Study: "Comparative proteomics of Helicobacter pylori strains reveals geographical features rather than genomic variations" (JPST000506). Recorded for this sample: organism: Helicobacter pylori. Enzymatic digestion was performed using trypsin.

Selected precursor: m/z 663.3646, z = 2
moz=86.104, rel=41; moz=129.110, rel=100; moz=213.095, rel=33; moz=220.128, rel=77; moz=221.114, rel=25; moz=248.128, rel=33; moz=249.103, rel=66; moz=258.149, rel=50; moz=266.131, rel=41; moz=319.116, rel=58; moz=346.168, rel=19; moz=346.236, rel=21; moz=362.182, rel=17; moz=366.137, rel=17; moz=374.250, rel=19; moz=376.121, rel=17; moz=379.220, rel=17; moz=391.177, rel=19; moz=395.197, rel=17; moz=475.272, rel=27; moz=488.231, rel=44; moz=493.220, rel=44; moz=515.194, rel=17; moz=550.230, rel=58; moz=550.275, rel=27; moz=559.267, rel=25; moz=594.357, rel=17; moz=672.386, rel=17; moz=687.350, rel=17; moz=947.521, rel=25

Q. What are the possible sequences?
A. QHILFAKPDEK, probability 99%

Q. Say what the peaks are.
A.
b2-NH3 249.103
y2-H2O 258.149
b2 266.131
b3-NH3 362.182
b3 379.220
y3 391.177
b4-NH3 475.272
y4 488.231
y6 687.350
y8 947.521